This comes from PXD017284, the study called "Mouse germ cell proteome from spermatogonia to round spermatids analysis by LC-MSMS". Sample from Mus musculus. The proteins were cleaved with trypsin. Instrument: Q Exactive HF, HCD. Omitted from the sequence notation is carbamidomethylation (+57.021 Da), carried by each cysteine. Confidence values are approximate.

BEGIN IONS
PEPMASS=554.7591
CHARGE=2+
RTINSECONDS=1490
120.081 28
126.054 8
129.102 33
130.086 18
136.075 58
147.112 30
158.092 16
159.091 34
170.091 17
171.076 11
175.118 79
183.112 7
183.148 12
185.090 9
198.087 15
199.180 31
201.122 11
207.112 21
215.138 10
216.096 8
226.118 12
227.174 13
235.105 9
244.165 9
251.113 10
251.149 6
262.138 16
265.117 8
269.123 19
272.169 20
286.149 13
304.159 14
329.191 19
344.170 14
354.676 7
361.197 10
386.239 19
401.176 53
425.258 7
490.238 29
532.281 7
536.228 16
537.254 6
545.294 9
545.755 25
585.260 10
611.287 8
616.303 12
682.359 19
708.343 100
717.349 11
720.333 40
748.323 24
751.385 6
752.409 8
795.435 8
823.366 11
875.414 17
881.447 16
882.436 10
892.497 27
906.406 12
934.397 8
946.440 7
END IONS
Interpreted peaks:
mz,ion
175.118,y1
361.197,y2
611.287,y4
708.343,y5
354.676,y5^2+
823.366,y6
490.238,y7^2+
286.149,b2
401.176,b3
585.260,b5
748.323,b6
934.397,b7
158.092,y1-NH3
344.170,y2-NH3
269.123,b2-NH3
906.406,a7
545.755,parent-H2O^2+
185.090,internal-PS
136.075,imm. Y
159.091,imm. W
Proposed sequence: ERDPSYWR
Confidence in the match: 99%
Chemical formula: C49H69N15O15; Calculated monoisotopic mass: 1107.5098 Da; Mass error: -5.5 ppm; Share of listed intensity explained: 46%; Bond coverage: 7 of 7; Measured neutral mass: 1107.504 Da; Order not fixed by the main ion series: none